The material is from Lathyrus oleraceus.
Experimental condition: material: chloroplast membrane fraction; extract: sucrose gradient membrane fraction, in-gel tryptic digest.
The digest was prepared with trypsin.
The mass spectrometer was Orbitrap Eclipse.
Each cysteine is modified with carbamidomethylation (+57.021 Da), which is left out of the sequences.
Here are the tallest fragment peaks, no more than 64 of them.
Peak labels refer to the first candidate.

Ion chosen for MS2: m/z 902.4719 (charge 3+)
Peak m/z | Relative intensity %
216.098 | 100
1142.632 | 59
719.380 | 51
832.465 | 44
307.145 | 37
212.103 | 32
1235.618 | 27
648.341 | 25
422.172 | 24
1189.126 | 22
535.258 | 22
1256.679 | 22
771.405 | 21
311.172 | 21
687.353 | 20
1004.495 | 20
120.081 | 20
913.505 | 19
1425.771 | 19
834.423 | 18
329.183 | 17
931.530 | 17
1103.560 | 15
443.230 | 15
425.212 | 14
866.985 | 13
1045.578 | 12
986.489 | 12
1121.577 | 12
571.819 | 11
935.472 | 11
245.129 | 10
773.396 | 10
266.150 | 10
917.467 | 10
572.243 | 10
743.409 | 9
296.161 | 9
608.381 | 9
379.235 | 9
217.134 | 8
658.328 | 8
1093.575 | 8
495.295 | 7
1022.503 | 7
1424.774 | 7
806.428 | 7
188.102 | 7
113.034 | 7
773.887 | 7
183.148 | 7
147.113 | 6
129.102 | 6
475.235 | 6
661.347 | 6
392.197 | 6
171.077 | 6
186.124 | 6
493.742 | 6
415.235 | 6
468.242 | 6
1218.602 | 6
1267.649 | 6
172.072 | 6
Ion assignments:
- y1+, 147.113
- y2+, 307.145
- y3+, 422.172
- y4+, 535.258
- y5+, 648.341
- y6+, 719.380
- y7+, 832.465
- y8+, 931.530
- y9+, 1045.578
- y10+, 1142.632
- y10++, 571.819
- y11+, 1256.679
- y21++, 1189.126
- b2+, 216.098
- b3+, 329.183
- b7+, 771.405
- y1-H2O+, 129.102
- y13-H2O+, 1424.774
- b3-H2O+, 311.172
- a2+, 188.102
- a7+, 743.409
- int(NP), 212.103
- int(FP-CO), 217.134
- int(FP), 245.129
- int(PPT), 296.161
- int(FPF), 392.197
- int(PPTF), 443.230
- int(PNVIA), 495.295
- int(PNVIAL), 608.381
- int(PPTFPF), 687.353
- imm(F), 120.081
What it could be:
* TNIPPTFPFFTSVNPNVIALLDCK (99%)
Modified residues: only the fixed ones | Elemental formula: C126H193N29O35S | Calculated mass: 2704.3935 Da | Matched intensity: 67% | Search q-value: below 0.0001 | Protein match: Uncharacterized protein (KIW84_057316, A0A9D5ANP0) | Protein positions: 83-106 | Organism: Pisum sativum | Residues the ladder does not order: T1-N2, P4-F7, P8-V13